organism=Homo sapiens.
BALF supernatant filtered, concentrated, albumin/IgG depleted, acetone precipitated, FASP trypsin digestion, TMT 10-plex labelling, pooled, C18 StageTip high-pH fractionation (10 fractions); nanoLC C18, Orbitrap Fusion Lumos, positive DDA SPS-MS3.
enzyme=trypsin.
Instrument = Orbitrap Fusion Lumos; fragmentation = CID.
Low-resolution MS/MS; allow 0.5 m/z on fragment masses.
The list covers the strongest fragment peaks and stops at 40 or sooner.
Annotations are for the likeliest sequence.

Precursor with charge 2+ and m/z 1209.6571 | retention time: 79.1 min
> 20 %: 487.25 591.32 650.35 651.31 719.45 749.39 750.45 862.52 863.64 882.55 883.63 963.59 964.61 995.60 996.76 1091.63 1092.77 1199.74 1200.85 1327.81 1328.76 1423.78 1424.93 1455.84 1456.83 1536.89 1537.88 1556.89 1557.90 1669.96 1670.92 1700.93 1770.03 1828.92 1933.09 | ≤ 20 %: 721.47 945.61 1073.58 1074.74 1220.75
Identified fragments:
- 591.32: y4
- 719.45: y5
- 882.55: y6
- 995.60: y7
- 1199.74: y9
- 1327.81: y10
- 1455.84: y11
- 1556.89: y12
- 1669.96: y13
- 487.25: b2
- 650.35: b3
- 749.39: b4
- 862.52: b5
- 963.59: b6
- 1091.63: b7
- 1423.78: b10
- 1536.89: b11
- 945.61: b6-H2O
- 1073.58: b7-H2O
- 721.47: a4
- 651.31: b3 13C
- 750.45: b4 13C
- 883.63: y6 13C
- 964.61: b6 13C
- 996.76: y7 13C
Assignment: [+229.1629]-QEYVLTQQGFIYQGSAK[+229.1629], 0.99
PTMs: a TMT 6/10/11-plex tag on the N-terminus and a TMT 6/10/11-plex tag on K17
Precursor error: -0.0 ppm
Intensity explained: 62%
Cleavages seen: 11 of 16
Taxon: Homo sapiens
Residues the ladder does not order: Q1-E2, G9-F10, G14-K17